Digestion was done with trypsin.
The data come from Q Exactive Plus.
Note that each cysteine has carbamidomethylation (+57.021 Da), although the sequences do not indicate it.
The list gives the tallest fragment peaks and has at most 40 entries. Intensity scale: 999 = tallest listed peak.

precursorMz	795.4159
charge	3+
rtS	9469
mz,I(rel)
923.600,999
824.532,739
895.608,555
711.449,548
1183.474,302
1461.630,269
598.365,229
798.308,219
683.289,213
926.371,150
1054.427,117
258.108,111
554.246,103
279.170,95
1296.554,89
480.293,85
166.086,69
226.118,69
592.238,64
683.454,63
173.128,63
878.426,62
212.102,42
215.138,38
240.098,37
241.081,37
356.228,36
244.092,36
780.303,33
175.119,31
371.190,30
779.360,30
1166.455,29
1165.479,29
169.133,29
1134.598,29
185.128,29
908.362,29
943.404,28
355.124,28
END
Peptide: RGIISALLVPPETEEDQQELF - 0.90
Modified residues: none
Calculated mass: 2383.2271 Da
Matched intensity: 72%
Measured neutral mass: 2383.226 Da
Assignments: y1 166.086 | int(AL) 185.128 | int(QE-H2O) 240.098 | int(DQ) 244.092 | int(QE) 258.108 | y2 279.170 | b7 2+ 356.228 | int(QEL) 371.190 | int(PPETE) 554.246 | b6 598.365 | int(PPETEE) 683.289 | a7 683.454 | b7 711.449 | y6 779.360 | b8 824.532 | a9 895.608 | b9 923.600 | y12 1461.630